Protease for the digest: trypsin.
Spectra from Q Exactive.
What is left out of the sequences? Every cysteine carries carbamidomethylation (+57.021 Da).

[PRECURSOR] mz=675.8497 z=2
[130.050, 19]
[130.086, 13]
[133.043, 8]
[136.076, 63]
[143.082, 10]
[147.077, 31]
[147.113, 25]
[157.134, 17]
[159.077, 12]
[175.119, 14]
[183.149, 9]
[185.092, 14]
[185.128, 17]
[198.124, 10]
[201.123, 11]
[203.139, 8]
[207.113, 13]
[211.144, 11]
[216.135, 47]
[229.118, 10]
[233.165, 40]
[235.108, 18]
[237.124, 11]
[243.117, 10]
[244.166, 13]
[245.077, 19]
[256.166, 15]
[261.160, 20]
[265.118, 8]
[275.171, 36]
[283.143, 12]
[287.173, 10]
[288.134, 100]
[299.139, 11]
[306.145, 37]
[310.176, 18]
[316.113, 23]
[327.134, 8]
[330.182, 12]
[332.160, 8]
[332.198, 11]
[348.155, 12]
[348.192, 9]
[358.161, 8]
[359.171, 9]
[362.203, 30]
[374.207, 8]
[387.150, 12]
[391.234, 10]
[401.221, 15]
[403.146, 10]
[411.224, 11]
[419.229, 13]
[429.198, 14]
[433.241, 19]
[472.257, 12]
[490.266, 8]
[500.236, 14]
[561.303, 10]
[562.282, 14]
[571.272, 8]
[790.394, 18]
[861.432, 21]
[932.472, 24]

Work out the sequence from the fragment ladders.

The uncharged mass of the precursor at m/z 675.8497 (2+) is 1349.685 Da.

The y-ion series, read from the C-terminus, with a start of 19.018 (water plus a proton):
y1 147.077: +128.059 = Q
y2 275.171: +128.094 = K
y3 362.203: +87.032 = S
y4 433.241: +71.038 = A
y5 562.282: +129.041 = E
y7 790.394: +228.112 = possibly D + L/I, or E + V, or M + P (order not shown)
y8 861.432: +71.038 = A
y9 932.472: +71.040 = A
From the final y ion to the whole peptide (MH+): 418.22 = residues left unassigned

b series, read from the N-terminus, beginning at a proton (1.007):
b2 159.077: +158.070 = possibly A + S, or G + T (order not shown)
b3 306.145: +147.068 = F
b4 419.229: +113.084 = L/I
b5 490.266: +71.037 = A
b6 561.303: +71.037 = A

That gives [gap 158.070]FLAA[gap 228.112]EASKQ; these steps do not settle the rest. L stands for leucine or isoleucine, which have the same mass.

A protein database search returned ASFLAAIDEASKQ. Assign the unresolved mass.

- AS: calculated 158.069, observed 158.070
- ID: calculated 228.111, observed 228.112
Total: 1349.683 Da calculated, 1349.685 Da from the precursor.

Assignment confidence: near certain
Matched peaks:
| m/z | ion |
|---|---|
| 147.077 | y1 +Q |
| 275.171 | y2 +K |
| 362.203 | y3 +S |
| 433.241 | y4 +A |
| 562.282 | y5 +E |
| 790.394 | y7 +ID |
| 861.432 | y8 +A |
| 932.472 | y9 +A |
| 159.077 | b2 +AS |
| 306.145 | b3 +F |
| 419.229 | b4 +L |
| 490.266 | b5 +A |
| 561.303 | b6 +A |
| 130.050 | y1-NH3 |
| 288.134 | b3-H2O |
| 401.221 | b4-H2O |
| 472.257 | b5-H2O |
| 391.234 | a4 |
| 256.166 | int LAA |
| 287.173 | int ASK |
| 316.113 | int DEA |
| 330.182 | int SFL-H2O |
| 332.198 | int FLA |
| 348.192 | int SFL |
| 358.161 | int IDE |
| 403.146 | int DEAS |
| 429.198 | int AIDE |